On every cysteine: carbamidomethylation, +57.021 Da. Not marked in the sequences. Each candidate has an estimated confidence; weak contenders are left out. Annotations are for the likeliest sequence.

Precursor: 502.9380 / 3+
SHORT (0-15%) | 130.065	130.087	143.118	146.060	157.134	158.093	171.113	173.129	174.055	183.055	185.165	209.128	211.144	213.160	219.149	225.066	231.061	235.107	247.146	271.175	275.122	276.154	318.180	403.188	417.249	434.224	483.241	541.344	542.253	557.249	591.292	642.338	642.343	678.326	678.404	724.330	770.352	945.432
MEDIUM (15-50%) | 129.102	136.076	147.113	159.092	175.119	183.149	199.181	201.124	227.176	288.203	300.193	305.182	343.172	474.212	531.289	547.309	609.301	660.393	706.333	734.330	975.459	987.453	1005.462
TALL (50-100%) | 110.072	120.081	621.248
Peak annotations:
ion	m/z
y1 +K	147.11
y3 +SA	305.18
y4 +E	434.22
y5 +I	547.31
y6 +L	660.39
b3 +RAD	343.17
b4 +M	474.21
b5 +M(+15.99)	621.25
b6 +L	734.33
y1-H2O	129.10
y1-NH3	130.09
y2-NH3	201.12
b5-CH4SO	557.25
a6	706.33
Interpretation: RADMM(+15.99)LILIESAK
P(correct): 98%
Could also be: nothing close
Modifications: oxidation on M5 | Intensity explained: 29% | Backbone bonds with an ion: 9 of 12 | Order not fixed by the main ion series: R1-D3, S11-A12

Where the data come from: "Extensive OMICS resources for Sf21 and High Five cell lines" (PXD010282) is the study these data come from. The study covers Spodoptera frugiperda and Trichoplusia ni. Recorded for this sample: strain: Sf21; material: cells; extract: tryptic peptides, high pH reversed-phase prefractionated; method: MaxQuant Andromeda peak list, HCD FTMS. The protein sample was treated with trypsin for digestion. Multiply charged fragments may be listed at their singly charged m/z, since the data were charge-deconvoluted.